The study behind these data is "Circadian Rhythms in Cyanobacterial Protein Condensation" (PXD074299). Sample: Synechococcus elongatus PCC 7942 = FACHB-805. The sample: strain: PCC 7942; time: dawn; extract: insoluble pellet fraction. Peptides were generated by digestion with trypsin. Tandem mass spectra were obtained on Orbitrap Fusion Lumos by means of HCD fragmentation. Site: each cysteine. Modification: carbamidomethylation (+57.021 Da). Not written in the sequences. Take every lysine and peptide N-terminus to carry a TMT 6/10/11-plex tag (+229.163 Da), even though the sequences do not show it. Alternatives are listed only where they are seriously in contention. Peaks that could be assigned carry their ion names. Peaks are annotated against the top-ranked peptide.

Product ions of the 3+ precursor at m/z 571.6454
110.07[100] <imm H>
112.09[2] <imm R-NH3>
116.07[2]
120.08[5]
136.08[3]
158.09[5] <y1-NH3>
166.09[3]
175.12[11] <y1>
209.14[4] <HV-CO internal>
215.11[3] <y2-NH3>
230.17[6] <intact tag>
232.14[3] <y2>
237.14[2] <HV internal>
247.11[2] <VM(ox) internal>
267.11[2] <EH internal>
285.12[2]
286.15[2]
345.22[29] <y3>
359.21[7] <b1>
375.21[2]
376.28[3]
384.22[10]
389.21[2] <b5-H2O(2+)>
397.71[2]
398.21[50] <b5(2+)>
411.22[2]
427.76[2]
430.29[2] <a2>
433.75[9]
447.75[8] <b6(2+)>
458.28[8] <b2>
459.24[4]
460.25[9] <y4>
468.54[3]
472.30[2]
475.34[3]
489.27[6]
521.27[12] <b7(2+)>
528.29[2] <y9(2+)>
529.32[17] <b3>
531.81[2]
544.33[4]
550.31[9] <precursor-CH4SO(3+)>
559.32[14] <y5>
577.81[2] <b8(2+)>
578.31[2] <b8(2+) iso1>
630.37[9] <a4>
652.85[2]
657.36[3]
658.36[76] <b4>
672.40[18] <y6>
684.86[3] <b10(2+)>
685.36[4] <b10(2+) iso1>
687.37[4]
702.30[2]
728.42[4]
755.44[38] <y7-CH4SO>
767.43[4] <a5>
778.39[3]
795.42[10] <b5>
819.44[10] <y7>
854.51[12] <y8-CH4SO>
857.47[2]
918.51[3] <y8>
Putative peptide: EVAEHVM(ox)LVDLGR - 0.99
PTMs: oxidation on M7
Elemental formula: C71[13C]4H126N19[15N]O23S
Calculated monoisotopic mass: 1711.9130 Da
Precursor error: +0.8 ppm
Share of listed intensity explained: 85%
Backbone bonds with an ion: 12 of 12
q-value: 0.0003
Neutral mass: 1711.914 Da